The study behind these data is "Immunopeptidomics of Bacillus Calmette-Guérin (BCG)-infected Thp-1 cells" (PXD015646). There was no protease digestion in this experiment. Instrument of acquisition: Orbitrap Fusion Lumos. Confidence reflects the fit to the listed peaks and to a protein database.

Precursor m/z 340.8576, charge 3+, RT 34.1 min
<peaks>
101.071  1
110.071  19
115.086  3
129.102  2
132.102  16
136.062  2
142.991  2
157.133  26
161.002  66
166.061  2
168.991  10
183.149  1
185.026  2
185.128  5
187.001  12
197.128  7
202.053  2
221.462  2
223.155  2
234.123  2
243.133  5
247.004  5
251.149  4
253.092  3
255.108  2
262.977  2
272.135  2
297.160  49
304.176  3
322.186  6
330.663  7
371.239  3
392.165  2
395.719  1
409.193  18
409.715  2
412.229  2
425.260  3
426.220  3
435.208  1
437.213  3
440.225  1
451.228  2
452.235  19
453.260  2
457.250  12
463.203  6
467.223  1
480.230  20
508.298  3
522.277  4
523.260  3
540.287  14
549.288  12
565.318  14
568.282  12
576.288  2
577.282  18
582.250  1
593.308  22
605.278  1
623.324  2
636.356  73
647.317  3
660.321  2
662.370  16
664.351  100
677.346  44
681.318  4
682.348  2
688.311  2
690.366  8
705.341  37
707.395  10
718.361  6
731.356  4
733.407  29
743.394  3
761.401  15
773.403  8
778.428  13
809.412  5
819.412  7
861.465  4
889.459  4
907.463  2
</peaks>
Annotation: 664.35: b6, 636.36: a6, 297.16: b5²⁺, 733.41: a7, 157.13: a2, 593.31: b5, 480.23: internal HDRA, 110.07: immonium H, 409.19: internal HDR, 132.10: y1, 761.40: b7, 565.32: a5, 819.41: y7-NH3, 322.19: b3, 243.13: y2-NH3, 185.13: b2, 522.28: internal LHDR, 889.46: b8, 861.47: a8, 304.18: b3-H2O, 743.39: b7-H2O, 647.32: b6-NH3, 437.21: b4, 682.35: y6-NH3, 576.29: b5-NH3, 409.72: y7-H2O²⁺, 101.07: immonium Q, 440.23: internal DRAP
Peptide call: ALHDRAPQL (0.99)
Mass error: -0.3 ppm | Matched intensity: 52% | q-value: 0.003 | From protein: Set1/Ash2 histone methyltransferase complex subunit ASH2 (ASH2L, Q9UBL3) | Precursor neutral mass: 1019.551 Da